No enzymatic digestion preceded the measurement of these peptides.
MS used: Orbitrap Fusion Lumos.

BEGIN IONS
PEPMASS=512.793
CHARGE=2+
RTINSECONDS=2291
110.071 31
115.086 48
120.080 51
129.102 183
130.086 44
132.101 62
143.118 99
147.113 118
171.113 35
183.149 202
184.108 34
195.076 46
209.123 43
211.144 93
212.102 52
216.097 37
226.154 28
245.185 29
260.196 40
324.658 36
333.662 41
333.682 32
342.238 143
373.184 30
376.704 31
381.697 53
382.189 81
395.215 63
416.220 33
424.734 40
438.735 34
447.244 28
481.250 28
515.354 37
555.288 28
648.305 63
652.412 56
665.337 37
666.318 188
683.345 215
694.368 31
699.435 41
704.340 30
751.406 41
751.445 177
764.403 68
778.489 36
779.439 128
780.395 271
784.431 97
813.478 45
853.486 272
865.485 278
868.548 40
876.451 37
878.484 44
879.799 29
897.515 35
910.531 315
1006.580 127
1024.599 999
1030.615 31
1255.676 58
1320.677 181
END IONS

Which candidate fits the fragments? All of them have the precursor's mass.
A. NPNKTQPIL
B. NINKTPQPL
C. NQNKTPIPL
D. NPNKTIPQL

The answer is NPNKTQPIL, option A. Ion matches (b and y): 11 for A, 3 for B, 5 for C and 7 for D.

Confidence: confident
Fragment matches: y1+ (132.101), a2+ (184.108), b2-NH3+ (195.076), b2+ (212.102), y2+ (245.185), b6-NH3++ (333.662), y3+ (342.238), b7-H2O++ (381.697), b7-NH3++ (382.189), b8-NH3++ (438.735), b8++ (447.244), b5+ (555.288), b6-H2O+ (665.337), b6-NH3+ (666.318), b6+ (683.345), y6+ (699.435), b7+ (780.395), y7+ (813.478), b8-NH3+ (876.451), y8+ (910.531)